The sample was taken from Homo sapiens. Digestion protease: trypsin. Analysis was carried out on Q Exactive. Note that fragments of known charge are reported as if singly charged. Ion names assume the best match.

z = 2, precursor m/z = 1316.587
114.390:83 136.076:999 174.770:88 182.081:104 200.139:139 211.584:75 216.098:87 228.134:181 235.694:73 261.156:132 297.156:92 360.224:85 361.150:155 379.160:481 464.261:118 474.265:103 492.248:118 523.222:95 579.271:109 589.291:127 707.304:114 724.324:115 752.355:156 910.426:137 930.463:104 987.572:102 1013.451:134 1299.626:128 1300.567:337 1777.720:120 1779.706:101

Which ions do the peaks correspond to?
y2 +NK	261.156
y3 +V	360.224
y4 +N	474.265
y5 +D	589.291
y6 +Y	752.355
y8 +SA	910.426
y12	1300.567
b3 +YTN	379.160
b4 +L	492.248
b5 +S	579.271
b3-H2O	361.150
b6-H2O	724.324
int. NL-CO	200.139
int. TN	216.098
int. NL	228.134
imm Y	136.076

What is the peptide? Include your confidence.
YTNLSYIGEGAYGMVCSAYDNVNK (confident)

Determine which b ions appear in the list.
b3, b4 and b5.

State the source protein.
Mitogen-activated protein kinase 1 (MAPK1, P28482), residues 25 to 48.

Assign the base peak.
At m/z 136.076: imm Y, corresponding to the immonium ion of tyrosine.